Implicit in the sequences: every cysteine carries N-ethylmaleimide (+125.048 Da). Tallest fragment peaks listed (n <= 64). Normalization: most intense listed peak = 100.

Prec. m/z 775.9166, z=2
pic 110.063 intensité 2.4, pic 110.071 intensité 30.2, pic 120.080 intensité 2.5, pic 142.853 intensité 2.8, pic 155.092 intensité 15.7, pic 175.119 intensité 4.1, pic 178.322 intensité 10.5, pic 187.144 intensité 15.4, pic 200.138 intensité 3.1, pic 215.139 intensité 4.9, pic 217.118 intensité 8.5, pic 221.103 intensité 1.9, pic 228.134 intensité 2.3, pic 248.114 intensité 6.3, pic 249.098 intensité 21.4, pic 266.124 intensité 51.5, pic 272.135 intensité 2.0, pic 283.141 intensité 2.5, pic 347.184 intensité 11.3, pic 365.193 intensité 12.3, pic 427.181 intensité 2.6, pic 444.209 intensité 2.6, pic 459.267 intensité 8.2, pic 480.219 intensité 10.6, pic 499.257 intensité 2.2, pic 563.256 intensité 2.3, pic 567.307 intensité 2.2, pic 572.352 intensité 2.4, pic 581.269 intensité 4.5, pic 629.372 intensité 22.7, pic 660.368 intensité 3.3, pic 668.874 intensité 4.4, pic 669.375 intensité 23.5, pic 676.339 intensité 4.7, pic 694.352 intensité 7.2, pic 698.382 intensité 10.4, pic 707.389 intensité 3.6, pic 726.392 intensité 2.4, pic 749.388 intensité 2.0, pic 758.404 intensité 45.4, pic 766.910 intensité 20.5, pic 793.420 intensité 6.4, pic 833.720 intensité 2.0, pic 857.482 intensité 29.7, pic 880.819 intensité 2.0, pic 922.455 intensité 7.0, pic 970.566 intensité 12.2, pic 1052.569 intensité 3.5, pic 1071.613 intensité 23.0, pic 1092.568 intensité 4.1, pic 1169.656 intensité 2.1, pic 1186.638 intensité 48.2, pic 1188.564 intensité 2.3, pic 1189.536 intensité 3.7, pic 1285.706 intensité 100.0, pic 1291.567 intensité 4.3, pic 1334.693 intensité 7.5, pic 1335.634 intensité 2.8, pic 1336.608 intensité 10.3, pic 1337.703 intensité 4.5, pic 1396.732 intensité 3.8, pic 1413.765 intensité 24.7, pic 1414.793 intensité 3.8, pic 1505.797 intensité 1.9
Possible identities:
  HQVDTIVEGIGLNR (confidence 95%)
Elemental formula: C66H111N21O22
Calculated mass: 1549.8213 Da
Mass error: -1.7 ppm
Precursor neutral mass: 1549.819 Da
Order not fixed by the main ion series: G11-N13
Fragment ions:
  1285.71 y12+
  266.12 b2+
  1186.64 y11+
  110.07 H immonium
  857.48 y8+
  1413.77 y13+
  1071.61 y10+
  629.37 y6+
  249.10 b2-NH3+
  766.91 precursor-H2O++
  187.14 internal TI-CO
  365.19 b3+
  970.57 y9+
  347.18 b3-H2O+
  480.22 b4+
  698.38 y13-H2O++
  459.27 y4+
  694.35 b6+
  922.46 b8+
  793.42 b7+
  248.11 b2-H2O+
  215.14 internal TI
  676.34 b6-H2O+
  581.27 b5+
  175.12 y1+
  1092.57 b10+
  1396.73 y13-NH3+
  707.39 y13++
  200.14 internal QV-CO
  444.21 internal QVDT
  572.35 y5+
  228.13 internal QV
  563.26 b5-H2O+
  272.14 y2-NH3+

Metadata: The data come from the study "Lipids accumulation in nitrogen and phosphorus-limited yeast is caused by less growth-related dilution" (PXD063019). Species in the dataset: Yarrowia lipolytica and Rhodotorula toruloides. Protein cleavage by trypsin. MS/MS fragmentation: HCD.